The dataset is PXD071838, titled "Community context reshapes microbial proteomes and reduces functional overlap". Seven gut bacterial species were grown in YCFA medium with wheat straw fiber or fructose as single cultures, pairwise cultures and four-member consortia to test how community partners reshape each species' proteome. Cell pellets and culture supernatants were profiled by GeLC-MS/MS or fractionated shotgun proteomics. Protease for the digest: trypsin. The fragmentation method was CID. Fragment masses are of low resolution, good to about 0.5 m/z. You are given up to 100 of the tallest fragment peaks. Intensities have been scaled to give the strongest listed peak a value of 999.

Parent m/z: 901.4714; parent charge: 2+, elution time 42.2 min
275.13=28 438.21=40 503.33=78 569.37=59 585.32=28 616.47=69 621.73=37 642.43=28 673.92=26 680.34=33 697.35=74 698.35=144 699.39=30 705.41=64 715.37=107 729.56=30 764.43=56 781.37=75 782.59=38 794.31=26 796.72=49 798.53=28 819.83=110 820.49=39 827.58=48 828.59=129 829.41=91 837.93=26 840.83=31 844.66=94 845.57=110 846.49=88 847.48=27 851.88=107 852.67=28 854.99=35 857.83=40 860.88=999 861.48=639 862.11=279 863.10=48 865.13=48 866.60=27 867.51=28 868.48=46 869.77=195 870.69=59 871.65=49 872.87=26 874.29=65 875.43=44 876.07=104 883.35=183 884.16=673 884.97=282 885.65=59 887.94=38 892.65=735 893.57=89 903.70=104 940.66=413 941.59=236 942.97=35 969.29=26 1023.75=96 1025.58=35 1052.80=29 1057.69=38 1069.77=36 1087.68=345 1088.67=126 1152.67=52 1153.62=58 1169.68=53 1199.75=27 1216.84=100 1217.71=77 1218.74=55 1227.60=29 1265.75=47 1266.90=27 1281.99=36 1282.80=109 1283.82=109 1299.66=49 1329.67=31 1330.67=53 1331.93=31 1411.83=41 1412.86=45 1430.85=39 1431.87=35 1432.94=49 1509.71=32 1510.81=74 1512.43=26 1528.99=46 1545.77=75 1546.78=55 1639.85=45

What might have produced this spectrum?
QKDTLEM(+15.99)PNLIEVQK - very strong, 99%

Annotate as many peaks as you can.
275.13 y2; 503.33 y4; 569.37 b5-NH3; 616.47 y5; 697.35 b6-H2O; 698.35 b6-NH3; 699.39 b6-NH3 M+1; 715.37 b6; 729.56 y6; 828.59 b14^2 or y14-H2O^2; 844.66 b7-H2O; 845.57 b7-NH3; 892.65 parent-H2O^2; 940.66 y8; 1069.77 y9-H2O; 1087.68 y9; 1088.67 y9 M+1; 1169.68 b10-NH3; 1199.75 y10-NH3; 1216.84 y10; 1217.71 y10 M+1; 1282.80 b11-NH3; 1283.82 b11-NH3 M+1; 1299.66 b11; 1329.67 y11; 1411.83 b12-NH3; 1412.86 y12-H2O; 1430.85 y12; 1431.87 y12 M+1; 1510.81 b13-NH3; 1545.77 y13; 1546.78 y13 M+1

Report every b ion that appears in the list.
b6 and b11.